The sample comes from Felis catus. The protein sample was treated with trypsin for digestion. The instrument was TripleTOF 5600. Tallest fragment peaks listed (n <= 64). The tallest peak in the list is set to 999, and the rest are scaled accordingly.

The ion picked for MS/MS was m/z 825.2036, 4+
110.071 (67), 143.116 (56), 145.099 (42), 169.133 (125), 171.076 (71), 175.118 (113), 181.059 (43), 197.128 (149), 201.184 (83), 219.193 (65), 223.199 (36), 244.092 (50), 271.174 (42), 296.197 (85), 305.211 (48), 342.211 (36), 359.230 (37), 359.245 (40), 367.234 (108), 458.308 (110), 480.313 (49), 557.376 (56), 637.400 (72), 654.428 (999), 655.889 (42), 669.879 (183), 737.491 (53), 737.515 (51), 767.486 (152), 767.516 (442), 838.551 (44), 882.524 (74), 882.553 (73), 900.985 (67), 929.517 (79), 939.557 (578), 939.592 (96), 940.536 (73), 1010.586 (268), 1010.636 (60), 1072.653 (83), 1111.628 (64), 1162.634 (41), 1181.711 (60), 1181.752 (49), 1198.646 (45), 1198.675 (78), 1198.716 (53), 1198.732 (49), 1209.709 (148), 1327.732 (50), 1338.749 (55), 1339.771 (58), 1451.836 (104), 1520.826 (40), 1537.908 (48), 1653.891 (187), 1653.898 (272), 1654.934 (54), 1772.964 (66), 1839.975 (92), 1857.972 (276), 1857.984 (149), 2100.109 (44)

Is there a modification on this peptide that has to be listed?
Yes, it is modified: an iTRAQ 8-plex tag on the N-terminus and an iTRAQ 8-plex tag on K1.

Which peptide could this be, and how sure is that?
[+304.2054]-K[+304.2054]TFSHELSDFGLESTAGDIPVVAIR
Assignment confidence: high

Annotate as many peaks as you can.
110.071 immonium H, 169.133 int PV-CO, 175.118 y1, 197.128 int PV, 244.092 int AGD, 271.174 y2-NH3, 296.197 int PVV, 305.211 cleaved tag, 342.211 y3-NH3, 359.245 y3, 367.234 int PVVA, 458.308 y4, 480.313 int PVVAI, 557.376 y5, 637.400 y6-NH3, 654.428 y6, 669.879 b6++, 737.515 b1, 767.516 y7, 838.551 b2, 882.553 y8, 900.985 b10++, 929.517 b11++, 939.557 y9, 1010.586 y10, 1072.653 b4, 1111.628 y11, 1181.711 a5, 1198.675 y12, 1209.709 b5, 1327.732 y13, 1338.749 b6, 1451.836 b7, 1653.898 b9, 1839.975 b11-H2O, 1857.984 b11, 2100.109 b13

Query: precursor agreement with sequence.
Calculated m/z 825.2039 implies an error of -0.4 ppm.

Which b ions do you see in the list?
b1, b2, b4, b5, b6, b7, b9, b10, b11 and b13.

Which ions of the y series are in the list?
y1, y3, y4, y5, y6, y7, y8, y9, y10, y11, y12 and y13.

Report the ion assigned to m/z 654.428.
You are looking at y6 at m/z 654.428, which corresponds to the last 6 residues (PVVAIR), charge 1+.